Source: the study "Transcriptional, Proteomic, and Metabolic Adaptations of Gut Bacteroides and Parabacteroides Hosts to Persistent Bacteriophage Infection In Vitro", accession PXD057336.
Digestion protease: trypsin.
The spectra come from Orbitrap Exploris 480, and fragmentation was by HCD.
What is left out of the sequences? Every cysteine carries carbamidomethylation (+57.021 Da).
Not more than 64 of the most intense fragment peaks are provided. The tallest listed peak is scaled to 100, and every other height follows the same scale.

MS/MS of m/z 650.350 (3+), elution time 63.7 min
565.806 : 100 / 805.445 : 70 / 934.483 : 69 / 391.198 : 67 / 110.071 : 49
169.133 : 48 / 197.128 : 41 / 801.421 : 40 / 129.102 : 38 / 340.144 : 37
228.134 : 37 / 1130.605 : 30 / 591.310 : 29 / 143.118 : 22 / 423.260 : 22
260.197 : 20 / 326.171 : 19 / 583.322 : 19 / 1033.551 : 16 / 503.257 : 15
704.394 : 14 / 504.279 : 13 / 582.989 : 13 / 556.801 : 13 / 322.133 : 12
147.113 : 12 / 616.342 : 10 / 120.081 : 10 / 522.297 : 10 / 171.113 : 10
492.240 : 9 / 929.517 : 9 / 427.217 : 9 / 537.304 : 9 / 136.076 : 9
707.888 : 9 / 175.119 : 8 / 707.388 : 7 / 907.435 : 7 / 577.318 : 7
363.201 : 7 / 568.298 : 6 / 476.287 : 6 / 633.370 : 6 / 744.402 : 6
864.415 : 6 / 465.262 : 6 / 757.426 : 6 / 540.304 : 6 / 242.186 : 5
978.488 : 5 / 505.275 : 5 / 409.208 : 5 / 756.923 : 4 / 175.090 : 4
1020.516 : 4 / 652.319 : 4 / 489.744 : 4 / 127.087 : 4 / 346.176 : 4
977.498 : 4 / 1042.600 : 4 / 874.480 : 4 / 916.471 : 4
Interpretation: AMHPVLEELKGQIGEAAR, high
Modifications: none
Chemical formula: C84H141N25O26S
Matched intensity: 44%
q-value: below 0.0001
Precursor neutral mass: 1948.028 Da
Labelled peaks: 175.119 (y1) | 503.257 (y5) | 616.342 (y6) | 744.402 (y7) | 801.421 (y8) | 929.517 (y9) | 465.262 (y9^2+) | 1042.600 (y10) | 707.388 (y13^2+) | 756.923 (y14^2+) | 805.445 (y15^2+) | 537.304 (y15^3+) | 582.989 (y16^3+) | 340.144 (b3) | 907.435 (b8) | 1020.516 (b9) | 577.318 (y11-18^2+) | 322.133 (b3-18) | 1130.605 (b10-18) | 565.806 (b10-18^2+) | 175.090 (a2) | 568.298 (internal PVLEE) | 110.071 (imm. H) | 583.322 (y16^3+ isotope) | 707.888 (y13^2+ isotope) | 757.426 (y14^2+ isotope)
Further peaks fit a co-eluting peptide: AVPVETIVETSR (2+), giving 171.113 (b2) | 363.201 (y3) | 492.240 (y4) | 591.310 (y5) | 704.394 (y6) | 934.483 (y8) | 1033.551 (y9)